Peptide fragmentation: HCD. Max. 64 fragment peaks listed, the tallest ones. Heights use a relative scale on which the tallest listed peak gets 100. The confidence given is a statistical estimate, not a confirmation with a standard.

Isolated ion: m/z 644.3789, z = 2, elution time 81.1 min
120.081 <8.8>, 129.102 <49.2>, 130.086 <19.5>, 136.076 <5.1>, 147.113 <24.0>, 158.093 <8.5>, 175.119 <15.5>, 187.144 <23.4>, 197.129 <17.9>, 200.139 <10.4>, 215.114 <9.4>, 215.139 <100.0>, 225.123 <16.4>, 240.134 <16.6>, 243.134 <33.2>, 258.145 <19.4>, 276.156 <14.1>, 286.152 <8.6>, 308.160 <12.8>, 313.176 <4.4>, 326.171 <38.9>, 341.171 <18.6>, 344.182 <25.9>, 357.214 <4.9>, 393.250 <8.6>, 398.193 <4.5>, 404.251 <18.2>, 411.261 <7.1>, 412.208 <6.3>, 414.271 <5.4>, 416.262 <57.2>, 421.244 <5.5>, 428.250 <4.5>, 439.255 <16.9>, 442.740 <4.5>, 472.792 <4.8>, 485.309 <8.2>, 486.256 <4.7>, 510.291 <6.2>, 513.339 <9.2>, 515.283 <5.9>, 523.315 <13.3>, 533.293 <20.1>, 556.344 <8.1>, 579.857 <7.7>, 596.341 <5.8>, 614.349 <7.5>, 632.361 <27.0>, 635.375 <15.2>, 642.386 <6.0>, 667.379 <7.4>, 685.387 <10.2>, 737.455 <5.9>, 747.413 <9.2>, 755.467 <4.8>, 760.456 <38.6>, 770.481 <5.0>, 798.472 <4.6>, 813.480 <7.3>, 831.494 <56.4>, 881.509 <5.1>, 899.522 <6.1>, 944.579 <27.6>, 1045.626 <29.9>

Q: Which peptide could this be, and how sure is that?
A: ELTLAKVEKEK
Posterior probability: 99%

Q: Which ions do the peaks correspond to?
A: 147.113 is y1, 276.156 is y2, 404.251 is y3, 533.293 is y4, 632.361 is y5, 760.456 is y6, 831.494 is y7, 944.579 is y8, 472.792 is y8^2, 1045.626 is y9, 523.315 is y9^2, 579.857 is y10^2, 243.134 is b2, 344.182 is b3, 755.467 is b7, 129.102 is y1-H2O, 130.086 is y1-NH3, 258.145 is y2-H2O, 515.283 is y4-H2O, 614.349 is y5-H2O, 813.480 is y7-H2O, 225.123 is b2-H2O, 326.171 is b3-H2O, 439.255 is b4-H2O, 510.291 is b5-H2O, 737.455 is b7-H2O, 215.139 is a2, 635.375 is prec-H2O^2, 200.139 is int. AK, 357.214 is int. KVE, 414.271 is int. TLAK, 428.250 is int. AKVE, 485.309 is int. KVEK, 486.256 is int. VEKE

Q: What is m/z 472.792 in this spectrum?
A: The identity of the m/z 472.792 peak is y8^2: the last 8 residues (LAKVEKEK), charge 2+.

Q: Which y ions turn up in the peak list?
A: y1, y2, y3, y4, y5, y6, y7, y8, y9 and y10.

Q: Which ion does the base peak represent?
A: m/z 215.139 is labelled a2, which refers to the first 2 residues (EL), charge 1+, minus CO.

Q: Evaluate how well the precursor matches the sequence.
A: The expected m/z is 644.3796, making the error -1.0 ppm.